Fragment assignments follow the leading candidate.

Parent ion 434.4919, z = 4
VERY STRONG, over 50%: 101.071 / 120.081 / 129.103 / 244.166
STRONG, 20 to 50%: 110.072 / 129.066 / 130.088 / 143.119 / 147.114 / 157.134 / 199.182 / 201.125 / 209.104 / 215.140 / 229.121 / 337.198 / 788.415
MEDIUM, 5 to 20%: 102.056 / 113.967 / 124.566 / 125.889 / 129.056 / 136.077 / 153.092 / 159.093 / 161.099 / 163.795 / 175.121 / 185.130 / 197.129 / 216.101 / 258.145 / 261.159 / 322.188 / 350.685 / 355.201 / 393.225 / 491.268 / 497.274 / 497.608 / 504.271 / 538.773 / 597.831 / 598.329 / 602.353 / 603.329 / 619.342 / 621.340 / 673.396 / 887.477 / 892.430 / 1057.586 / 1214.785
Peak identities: 101.071: a2+, 102.056: imm(E), 110.072: imm(H), 129.066: b2+, 129.103: y1-H2O+, 130.088: y1-NH3+, 147.114: y1+, 244.166: y2+, 322.188: LAH internal, 337.198: y6++, 355.201: y3-H2O+, 393.225: LAHA internal, 597.831: y11++, 598.329: y11++ 13C, 602.353: y5+, 673.396: y6+, 788.415: y7+, 887.477: y8+, 1057.586: y10+
Possible identities:
1. GAVELAHAVVDATKEPK (confidence 99%)
Mods: none | Formula: C76H127N21O25 | Error: +4.2 ppm | Bonds covered: 9 of 16 | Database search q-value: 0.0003 | Organism: Saccharomyces cerevisiae | Neutral mass: 1733.938 Da | Order not fixed by the main ion series: G1-A2, V3-A6, A8-V9, T13-E15

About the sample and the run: The sample derives from Saccharomyces cerevisiae. The enzyme used for digestion was trypsin. Fragmentation = HCD.